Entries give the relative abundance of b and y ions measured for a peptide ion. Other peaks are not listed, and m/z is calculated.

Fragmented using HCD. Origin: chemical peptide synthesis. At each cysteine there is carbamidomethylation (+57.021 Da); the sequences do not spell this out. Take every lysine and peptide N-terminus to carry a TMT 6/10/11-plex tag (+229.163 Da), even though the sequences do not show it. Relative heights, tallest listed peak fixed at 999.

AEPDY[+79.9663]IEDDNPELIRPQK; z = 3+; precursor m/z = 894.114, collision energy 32
[301.21, 300] [b1]
[376.28, 130] [y1]
[379.25, 40] [y4^2]
[430.25, 999] [b2]
[435.79, 30] [y5^2]
[492.33, 230] [y6^2]
[504.33, 20] [y2]
[527.30, 20] [b3]
[601.39, 340] [y3]
[605.38, 220] [y8^2]
[642.33, 280] [b4]
[662.40, 899] [y9^2]
[719.91, 320] [y10^2]
[757.49, 60] [y4]
[777.43, 80] [y11^2]
[841.95, 40] [y12^2]
[870.57, 40] [y5]
[885.36, 80] [b5]
[898.49, 40] [y13^2]
[983.66, 40] [y6]
[998.44, 50] [b6]
[1020.01, 70] [y14^2]
[1040.48, 20] [b15^2]
[1126.05, 170] [y16^2]
[1209.75, 50] [y8]
[1242.51, 80] [b8]
[1323.79, 20] [y9]
[1357.54, 130] [b9]
[1471.58, 50] [b10]

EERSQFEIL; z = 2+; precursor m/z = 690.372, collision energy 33
[132.10, 30] [y1]
[245.19, 80] [y2]
[359.21, 60] [b1]
[366.20, 30] [b4^2]
[430.23, 60] [b5^2]
[488.26, 40] [b2]
[503.76, 60] [b6^2]
[568.28, 999] [b7^2]
[624.82, 490] [b8^2]
[644.36, 20] [b3]
[731.39, 10] [b4]
[892.49, 20] [y7]
[1021.53, 30] [y8]
[1135.56, 50] [b7]

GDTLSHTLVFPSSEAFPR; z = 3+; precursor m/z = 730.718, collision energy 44
[175.12, 200] [y1]
[272.17, 190] [y2]
[287.19, 50] [b1]
[402.22, 410] [b2]
[419.24, 40] [y3]
[420.72, 180] [b6^2]
[471.25, 230] [b7^2]
[490.28, 180] [y4]
[503.27, 460] [b3]
[527.79, 30] [b8^2]
[616.35, 549] [b4]
[703.38, 999] [b5]
[706.35, 70] [y6]
[793.38, 130] [y7]
[840.44, 40] [b6]
[890.44, 350] [y8]
[941.49, 30] [b7]
[1037.51, 150] [y9]
[1136.57, 110] [y10]
[1249.66, 70] [y11]
[1350.71, 20] [y12]

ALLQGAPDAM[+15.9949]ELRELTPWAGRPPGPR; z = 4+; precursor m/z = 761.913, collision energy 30
[523.30, 500] [y5]
[684.03, 999] [y18^3]
[783.49, 500] [b6]
[995.57, 999] [b8]

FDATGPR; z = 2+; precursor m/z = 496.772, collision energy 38
[175.12, 130] [y1]
[272.17, 50] [y2]
[329.19, 60] [y3]
[377.24, 170] [b1]
[430.24, 50] [y4]
[492.27, 829] [b2]
[501.28, 999] [y5]
[563.30, 160] [b3]
[616.30, 250] [y6]
[664.35, 110] [b4]
[721.37, 180] [b5]